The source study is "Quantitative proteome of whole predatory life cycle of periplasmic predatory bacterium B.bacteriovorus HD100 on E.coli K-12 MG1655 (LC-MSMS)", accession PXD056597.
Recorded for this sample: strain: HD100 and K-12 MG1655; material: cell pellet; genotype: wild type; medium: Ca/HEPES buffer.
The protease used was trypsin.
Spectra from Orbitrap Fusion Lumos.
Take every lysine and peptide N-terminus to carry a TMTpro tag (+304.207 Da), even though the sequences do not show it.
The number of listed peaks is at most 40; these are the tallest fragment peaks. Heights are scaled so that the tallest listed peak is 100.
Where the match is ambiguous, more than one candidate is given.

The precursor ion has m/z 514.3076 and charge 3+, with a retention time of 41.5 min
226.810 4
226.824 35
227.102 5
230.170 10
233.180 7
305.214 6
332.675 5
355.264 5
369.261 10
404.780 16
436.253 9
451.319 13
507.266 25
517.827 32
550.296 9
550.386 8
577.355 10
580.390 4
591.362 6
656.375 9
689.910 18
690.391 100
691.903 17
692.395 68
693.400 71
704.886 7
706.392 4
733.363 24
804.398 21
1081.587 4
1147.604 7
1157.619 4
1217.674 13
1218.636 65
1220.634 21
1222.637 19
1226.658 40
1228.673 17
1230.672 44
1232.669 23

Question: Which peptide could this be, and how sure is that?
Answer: KAPEFQGR
Estimated confidence: 95%

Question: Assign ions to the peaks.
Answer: [(305.214, "tag ion"), (369.261, "b1(2+)"), (404.780, "b2(2+)"), (507.266, "y4"), (517.827, "b4(2+)"), (591.362, "b5(2+)"), (733.363, "y6"), (804.398, "y7")]

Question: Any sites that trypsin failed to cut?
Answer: The peptide has 1, after K1.